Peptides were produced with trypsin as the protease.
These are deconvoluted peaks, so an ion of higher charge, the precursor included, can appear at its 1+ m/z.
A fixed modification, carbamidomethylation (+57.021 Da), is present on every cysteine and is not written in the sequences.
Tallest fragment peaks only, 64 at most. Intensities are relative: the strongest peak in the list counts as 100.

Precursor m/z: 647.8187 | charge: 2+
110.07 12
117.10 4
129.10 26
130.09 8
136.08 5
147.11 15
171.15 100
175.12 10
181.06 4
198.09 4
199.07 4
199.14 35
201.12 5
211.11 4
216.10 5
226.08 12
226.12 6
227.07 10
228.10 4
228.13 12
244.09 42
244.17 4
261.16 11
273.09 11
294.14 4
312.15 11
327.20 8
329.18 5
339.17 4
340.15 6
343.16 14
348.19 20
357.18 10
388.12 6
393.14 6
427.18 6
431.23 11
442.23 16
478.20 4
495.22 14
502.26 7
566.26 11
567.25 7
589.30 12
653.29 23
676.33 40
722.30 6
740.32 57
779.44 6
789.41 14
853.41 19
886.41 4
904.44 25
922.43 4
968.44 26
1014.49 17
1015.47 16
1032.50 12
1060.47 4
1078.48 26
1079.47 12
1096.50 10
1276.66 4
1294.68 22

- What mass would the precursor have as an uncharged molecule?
  Taking the proton mass 1.00728 off the m/z and then multiplying by 2 gives 1293.623 Da.

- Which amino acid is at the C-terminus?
  Lysine (K)

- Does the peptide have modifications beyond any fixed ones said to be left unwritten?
  Yep: oxidation on M9.

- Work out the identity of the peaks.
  [(129.10, "y1-H2O"), (130.09, "y1-NH3"), (147.11, "y1"), (171.15, "a2"), (199.14, "b2"), (201.12, "int. IS"), (216.10, "int. QD-CO"), (228.13, "int. VQ"), (244.09, "int. QD"), (261.16, "y2"), (327.20, "b3"), (343.16, "int. VQD"), (348.19, "y3"), (357.18, "int. QDI"), (393.14, "int. SSAM[+15.9949]"), (431.23, "y4-CH4SO"), (442.23, "b4"), (478.20, "y4-NH3"), (495.22, "y4"), (502.26, "y5-CH4SO"), (566.26, "y5"), (589.30, "y6-CH4SO"), (653.29, "y6"), (676.33, "y7-CH4SO"), (740.32, "y7"), (789.41, "y8-CH4SO"), (853.41, "y8"), (904.44, "y9-CH4SO"), (968.44, "y9"), (1032.50, "y10-CH4SO"), (1078.48, "y10-H2O"), (1079.47, "y10-NH3"), (1096.50, "y10")]

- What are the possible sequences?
  VVQDISSAM[+15.9949]SNK
Match probability: 99%

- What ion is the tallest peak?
  The ion observed at m/z 171.15 is a2. It represents the first 2 residues (VV), charge 1+, minus CO.